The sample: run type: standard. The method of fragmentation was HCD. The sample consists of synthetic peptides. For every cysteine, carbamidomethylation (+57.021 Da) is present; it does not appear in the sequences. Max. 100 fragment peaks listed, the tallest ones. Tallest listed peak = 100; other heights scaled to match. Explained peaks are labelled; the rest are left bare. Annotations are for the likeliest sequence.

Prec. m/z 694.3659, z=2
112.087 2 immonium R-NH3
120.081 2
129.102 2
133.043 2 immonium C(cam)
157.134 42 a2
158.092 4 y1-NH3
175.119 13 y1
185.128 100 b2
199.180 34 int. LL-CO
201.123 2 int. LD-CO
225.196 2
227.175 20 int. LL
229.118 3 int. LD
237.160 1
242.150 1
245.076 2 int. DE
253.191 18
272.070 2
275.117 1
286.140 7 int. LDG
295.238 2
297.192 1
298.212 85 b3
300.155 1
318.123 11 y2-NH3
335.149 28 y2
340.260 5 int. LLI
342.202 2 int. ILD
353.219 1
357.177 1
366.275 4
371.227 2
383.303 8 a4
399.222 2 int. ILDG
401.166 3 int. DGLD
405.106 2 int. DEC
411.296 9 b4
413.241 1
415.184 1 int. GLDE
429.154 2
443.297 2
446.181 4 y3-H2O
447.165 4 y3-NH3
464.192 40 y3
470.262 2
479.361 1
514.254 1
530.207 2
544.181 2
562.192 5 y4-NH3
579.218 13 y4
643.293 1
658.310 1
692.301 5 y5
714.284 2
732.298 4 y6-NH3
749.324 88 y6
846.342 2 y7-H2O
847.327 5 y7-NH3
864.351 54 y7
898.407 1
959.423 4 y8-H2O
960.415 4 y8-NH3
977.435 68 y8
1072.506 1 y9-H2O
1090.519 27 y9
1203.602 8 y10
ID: ALLILDGLDECR (prob. 0.99)
Chemical formula: C59H102N16O20S
Calculated mass: 1386.7177 Da
Error: -0.3 ppm
Backbone bonds with an ion: 10 of 11